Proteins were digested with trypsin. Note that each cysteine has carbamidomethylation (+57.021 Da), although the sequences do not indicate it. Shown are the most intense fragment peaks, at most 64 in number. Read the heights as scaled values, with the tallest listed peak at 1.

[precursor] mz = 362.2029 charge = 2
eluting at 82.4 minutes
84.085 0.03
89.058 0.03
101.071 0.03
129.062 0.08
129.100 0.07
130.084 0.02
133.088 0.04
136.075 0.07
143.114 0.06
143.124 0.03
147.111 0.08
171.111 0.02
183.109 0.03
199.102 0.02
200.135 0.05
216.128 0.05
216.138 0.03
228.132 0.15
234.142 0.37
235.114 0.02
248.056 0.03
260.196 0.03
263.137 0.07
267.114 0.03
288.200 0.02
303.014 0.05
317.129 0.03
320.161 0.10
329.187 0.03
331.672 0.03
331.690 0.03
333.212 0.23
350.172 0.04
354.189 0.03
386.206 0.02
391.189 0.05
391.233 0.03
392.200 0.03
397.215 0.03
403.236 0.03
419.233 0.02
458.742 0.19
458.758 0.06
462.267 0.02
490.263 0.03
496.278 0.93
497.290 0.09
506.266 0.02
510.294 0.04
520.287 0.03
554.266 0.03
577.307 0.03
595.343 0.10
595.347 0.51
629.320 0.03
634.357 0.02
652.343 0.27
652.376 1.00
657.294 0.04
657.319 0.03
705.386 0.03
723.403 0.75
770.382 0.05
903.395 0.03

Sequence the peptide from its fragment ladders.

A precursor at m/z 362.2029 with charge 2+ means a neutral mass of 722.391 Da.

From a start of water plus a proton (19.018), the y ions read from the C-terminal end:
y1 147.111: +128.093 = K
y2 234.142: +87.031 = S
y3 333.212: +99.070 = V
y4 496.278: +163.066 = Y
y5 595.343: +99.065 = V
y6 652.376: +57.033 = G
Remainder from the last y ion to MH+: 71.02 = A

Starting from a proton (1.007), the b series reads from the N-terminus:
b ion 228.132: +227.125 = a gap that fits A + R, or L/I + N, or Q + V (order open)
b ion 490.263: +262.131 = a gap that fits V + Y (order open)
b ion 577.307: +87.044 = S
What remains between the final b ion and the whole peptide (MH+, less water)? 128.08 = K

Result: AGVYVSK, 722.396 Da (calculated).

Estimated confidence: 99%
Peak annotations: 147.111 y1 | 234.142 y2 | 333.212 y3 | 496.278 y4 | 595.343 y5 | 652.376 y6 | 228.132 b3 | 490.263 b5 | 577.307 b6 | 130.084 y1-17 | 216.138 y2-18 | 634.357 y6-18 | 101.071 a2 | 462.267 a5 | 723.403 prec | 263.137 internal-VY | 320.161 internal-GVY | 350.172 internal-YVS | 136.075 immonium Y